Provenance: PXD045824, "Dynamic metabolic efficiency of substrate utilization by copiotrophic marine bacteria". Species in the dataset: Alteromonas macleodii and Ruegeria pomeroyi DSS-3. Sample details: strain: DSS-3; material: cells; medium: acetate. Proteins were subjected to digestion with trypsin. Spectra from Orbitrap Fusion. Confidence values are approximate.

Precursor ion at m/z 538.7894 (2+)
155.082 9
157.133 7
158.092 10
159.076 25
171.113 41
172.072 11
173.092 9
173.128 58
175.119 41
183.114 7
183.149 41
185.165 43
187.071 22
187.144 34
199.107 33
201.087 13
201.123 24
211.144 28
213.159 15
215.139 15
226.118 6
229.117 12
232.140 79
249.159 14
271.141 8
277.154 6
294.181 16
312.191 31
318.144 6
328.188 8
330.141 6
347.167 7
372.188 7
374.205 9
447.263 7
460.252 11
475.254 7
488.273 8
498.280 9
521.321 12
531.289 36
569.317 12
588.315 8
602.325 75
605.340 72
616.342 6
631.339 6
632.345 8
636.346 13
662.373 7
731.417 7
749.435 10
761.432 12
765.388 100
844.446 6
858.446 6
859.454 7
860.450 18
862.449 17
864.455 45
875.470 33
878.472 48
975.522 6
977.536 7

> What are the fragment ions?
y1-NH3+ = 158.09, a2+ = 171.11, y1+ = 175.12, internal PL-CO = 183.15, b2+ = 199.11, internal PL = 211.14, internal ID = 229.12, y2+ = 232.14, internal LY-CO = 249.16, internal LY = 277.15, b3-H2O+ = 294.18, b3+ = 312.19, y3-NH3+ = 330.14, y3+ = 347.17, internal PLY = 374.21, a4+ = 447.26, y4+ = 460.25, b4+ = 475.25, y5+ = 531.29, y6+ = 602.33, y7+ = 765.39, y8+ = 878.47, y9+ = 975.52

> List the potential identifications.
TPLYAAIDGR (0.99)
Further peaks fit a co-eluting peptide: SINGVPYGLR [z=2] - b2+ = 201.12, b4+ = 372.19, y5+ = 605.34, y7+ = 761.43, y8+ = 875.47